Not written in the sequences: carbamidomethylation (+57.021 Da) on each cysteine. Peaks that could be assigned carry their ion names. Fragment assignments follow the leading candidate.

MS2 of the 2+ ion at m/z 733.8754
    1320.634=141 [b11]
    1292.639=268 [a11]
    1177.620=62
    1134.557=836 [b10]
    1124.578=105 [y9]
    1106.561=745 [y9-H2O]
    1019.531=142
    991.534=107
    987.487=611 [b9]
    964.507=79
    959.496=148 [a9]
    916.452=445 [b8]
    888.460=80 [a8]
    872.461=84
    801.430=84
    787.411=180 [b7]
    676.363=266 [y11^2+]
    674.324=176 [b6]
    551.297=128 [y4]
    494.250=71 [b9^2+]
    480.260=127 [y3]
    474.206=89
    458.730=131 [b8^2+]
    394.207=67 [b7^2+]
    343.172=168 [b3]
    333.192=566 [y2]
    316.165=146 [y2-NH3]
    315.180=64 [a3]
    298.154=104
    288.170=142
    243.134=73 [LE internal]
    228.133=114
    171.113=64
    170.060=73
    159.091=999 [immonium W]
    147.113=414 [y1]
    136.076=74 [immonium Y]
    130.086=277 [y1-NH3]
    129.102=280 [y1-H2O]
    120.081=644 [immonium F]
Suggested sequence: N[+0.9840]ARPAYLEAFWK (confident, 99%)
Modified residues: deamidation on N1
Intensity explained: 88%
Bond coverage: 8 of 11
From protein: Superoxide dismutase (sodF, A0AAI8MN44)
Taxon: Helicobacter cinaedi
Stretches of unproven order: A2-R3, P4-Y6

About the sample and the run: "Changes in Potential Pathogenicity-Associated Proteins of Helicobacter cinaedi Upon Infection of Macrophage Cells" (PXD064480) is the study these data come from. The analysed material came from Helicobacter cinaedi CCUG 18818 = ATCC BAA-847. The sample: strain: ATCC BAA-847. The proteins were cleaved with trypsin. Recorded on Q Exactive HF.